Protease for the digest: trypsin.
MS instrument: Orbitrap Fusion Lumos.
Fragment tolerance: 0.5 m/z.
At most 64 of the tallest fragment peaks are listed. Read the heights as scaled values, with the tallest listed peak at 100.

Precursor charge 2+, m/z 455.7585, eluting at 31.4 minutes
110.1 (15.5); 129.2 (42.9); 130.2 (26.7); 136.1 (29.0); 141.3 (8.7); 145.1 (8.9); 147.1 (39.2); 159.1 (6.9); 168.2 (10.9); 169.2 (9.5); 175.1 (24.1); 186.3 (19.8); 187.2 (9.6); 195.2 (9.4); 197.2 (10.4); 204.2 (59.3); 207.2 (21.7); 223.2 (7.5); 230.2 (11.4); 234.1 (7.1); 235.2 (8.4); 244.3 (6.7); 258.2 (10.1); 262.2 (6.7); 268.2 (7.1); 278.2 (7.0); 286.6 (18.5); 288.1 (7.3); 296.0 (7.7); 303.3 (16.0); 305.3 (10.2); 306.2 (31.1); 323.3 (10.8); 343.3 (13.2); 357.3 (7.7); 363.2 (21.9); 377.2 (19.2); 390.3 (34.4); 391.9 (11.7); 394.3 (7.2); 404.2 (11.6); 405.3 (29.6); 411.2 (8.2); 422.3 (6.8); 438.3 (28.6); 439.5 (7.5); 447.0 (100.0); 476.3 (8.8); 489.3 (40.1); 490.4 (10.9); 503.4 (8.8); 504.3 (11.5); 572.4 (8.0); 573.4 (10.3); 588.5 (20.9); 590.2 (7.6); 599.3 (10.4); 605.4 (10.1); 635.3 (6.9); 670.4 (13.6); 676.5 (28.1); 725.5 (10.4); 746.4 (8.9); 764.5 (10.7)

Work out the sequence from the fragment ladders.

The precursor ion at m/z 455.7585 carries charge 2+, so its neutral mass is 909.502 Da.

We read the y series from the C-terminus, starting from water plus a proton (19.018):
y1 147.1: +128.1 = K/Q
y2 204.2: +57.1 = G
y3 303.3: +99.1 = V
y4 390.3: +87.0 = S
y5 489.3: +99.0 = V
y6 588.5: +99.2 = V
y7 725.5: +137.0 = H
From the last y ion up to MH+: 185.0 = a gap, perhaps A + N, or G + K/Q

Reading from the N-terminal end, the b series starts at a proton (1.007):
b 323.3: +322.3 = a gap (residues unknown)
b 422.3: +99.0 = V
b 764.5: +342.2 = a gap, perhaps R + W
Between the last b ion and the whole peptide (MH+ - H2O): 128.0 = K/Q

From these steps alone: [185.0 Da]HVVSVG(K/Q).

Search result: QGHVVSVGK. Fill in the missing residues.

QG accounts for the 185.0 gap (calc. 185.080).
Peptide mass: 909.503 Da (calculated).

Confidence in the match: confident
Annotation: 110.1 -> immonium H, 129.2 -> y1-H2O, 147.1 -> y1, 168.2 -> b2-H2O, 186.3 -> b2 or y2-H2O, 204.2 -> y2, 303.3 -> y3, 306.2 -> b3-NH3, 323.3 -> b3, 363.2 -> y7 2+, 390.3 -> y4, 391.9 -> y8 2+, 394.3 -> a4, 405.3 -> b4-NH3, 422.3 -> b4, 447.0 -> precursor-H2O 2+, 489.3 -> y5, 490.4 -> y5 isotope, 503.4 -> b5-H2O, 504.3 -> b5-NH3, 588.5 -> y6, 590.2 -> b6-H2O, 725.5 -> y7, 746.4 -> b8-H2O, 764.5 -> b8